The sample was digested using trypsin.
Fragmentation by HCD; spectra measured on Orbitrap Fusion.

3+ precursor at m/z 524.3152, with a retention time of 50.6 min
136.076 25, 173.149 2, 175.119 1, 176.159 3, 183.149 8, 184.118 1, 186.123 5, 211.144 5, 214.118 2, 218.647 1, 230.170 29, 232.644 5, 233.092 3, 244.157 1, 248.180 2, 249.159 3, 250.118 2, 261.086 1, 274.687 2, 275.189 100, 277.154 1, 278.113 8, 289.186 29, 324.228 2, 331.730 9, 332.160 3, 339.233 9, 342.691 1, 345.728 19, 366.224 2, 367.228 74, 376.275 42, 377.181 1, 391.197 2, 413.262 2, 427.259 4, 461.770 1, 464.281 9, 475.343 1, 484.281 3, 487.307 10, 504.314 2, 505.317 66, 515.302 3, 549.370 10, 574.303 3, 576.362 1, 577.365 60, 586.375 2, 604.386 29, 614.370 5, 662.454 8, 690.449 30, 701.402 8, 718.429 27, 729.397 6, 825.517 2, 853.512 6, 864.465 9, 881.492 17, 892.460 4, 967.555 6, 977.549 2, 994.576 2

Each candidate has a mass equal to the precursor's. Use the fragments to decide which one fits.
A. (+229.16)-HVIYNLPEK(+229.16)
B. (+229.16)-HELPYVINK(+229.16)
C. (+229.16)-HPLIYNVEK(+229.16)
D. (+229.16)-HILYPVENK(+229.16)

C fits best. Matched b and y fragment ions: 4 for A, 3 for B, 18 for C and 6 for D.

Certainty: 0.99
Labelled peaks: 376.275 [y1], 505.317 [y2], 604.386 [y3], 718.429 [y4], 881.492 [y5], 994.576 [y6], 367.228 [b1], 184.118 [b1²⁺], 464.281 [b2], 232.644 [b2²⁺], 577.365 [b3], 289.186 [b3²⁺], 690.449 [b4], 345.728 [b4²⁺], 853.512 [b5], 427.259 [b5²⁺], 967.555 [b6], 484.281 [b6²⁺], 487.307 [y2-H2O], 244.157 [y2-H2O²⁺], 586.375 [y3-H2O], 701.402 [y4-NH3], 864.465 [y5-NH3], 977.549 [y6-NH3], 339.233 [a1], 549.370 [a3], 662.454 [a4], 825.517 [a5], 183.149 [int(PL-CO)], 186.123 [int(NV-CO)], 211.144 [int(PL)], 214.118 [int(NV)], 249.159 [int(IY-CO)], 250.118 [int(YN-CO)], 277.154 [int(IY)], 278.113 [int(YN)], 324.228 [int(PLI)], 377.181 [int(YNV)], 391.197 [int(IYN)], 136.076 [Imm-Y], 230.170 [tag ion]